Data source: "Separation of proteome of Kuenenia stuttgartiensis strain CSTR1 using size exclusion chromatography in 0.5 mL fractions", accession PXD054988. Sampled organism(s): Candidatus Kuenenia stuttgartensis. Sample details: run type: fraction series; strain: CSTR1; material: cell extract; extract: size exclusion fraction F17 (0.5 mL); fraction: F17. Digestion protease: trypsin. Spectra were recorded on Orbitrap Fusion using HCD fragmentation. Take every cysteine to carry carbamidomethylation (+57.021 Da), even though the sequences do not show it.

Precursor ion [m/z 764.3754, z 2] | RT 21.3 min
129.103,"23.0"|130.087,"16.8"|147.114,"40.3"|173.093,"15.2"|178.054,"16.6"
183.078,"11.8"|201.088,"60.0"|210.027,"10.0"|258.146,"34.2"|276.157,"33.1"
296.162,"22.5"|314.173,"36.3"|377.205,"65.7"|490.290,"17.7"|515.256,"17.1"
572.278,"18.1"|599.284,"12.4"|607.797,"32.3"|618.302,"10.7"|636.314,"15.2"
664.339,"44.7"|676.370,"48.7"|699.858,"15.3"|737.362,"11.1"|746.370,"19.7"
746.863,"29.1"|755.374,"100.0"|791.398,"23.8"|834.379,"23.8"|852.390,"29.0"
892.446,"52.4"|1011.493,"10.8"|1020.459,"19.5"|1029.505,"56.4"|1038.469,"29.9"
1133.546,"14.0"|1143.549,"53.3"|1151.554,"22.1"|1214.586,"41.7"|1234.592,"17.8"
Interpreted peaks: 147.114 = y1 +K, 276.157 = y2 +E, 377.205 = y3 +T, 490.290 = y4 +L, 676.370 = y5 +W, 791.398 = y6 +D, 892.446 = y7 +T, 1029.505 = y8 +H, 515.256 = y8++, 1143.549 = y9 +N, 572.278 = y9++, 1214.586 = y10 +A, 607.797 = y10++, 664.339 = y11++ +L, 699.858 = y12++ +A, 201.088 = b2 +EA, 314.173 = b3 +L, 636.314 = b6 +ANH, 737.362 = b7 +T, 852.390 = b8 +D, 1038.469 = b9 +W, 1151.554 = b10 +L, 129.103 = y1-H2O, 130.087 = y1-NH3, 258.146 = y2-H2O, 1011.493 = y8-H2O, 599.284 = y10-NH3++, 183.078 = b2-H2O, 296.162 = b3-H2O, 618.302 = b6-H2O, 834.379 = b8-H2O, 1020.459 = b9-H2O, 1133.546 = b10-H2O, 1234.592 = b11-H2O, 173.093 = a2, 755.374 = parent-H2O++
Candidate: EALANHTDWLTEK (confident, 99%)
PTMs: none | Precursor mass error: -0.2 ppm | Cleavages seen: 12 of 12 | Protein: Elongation factor G (fusA, Q1Q141) | Residues: 215-227 | Order not fixed by the main ion series: none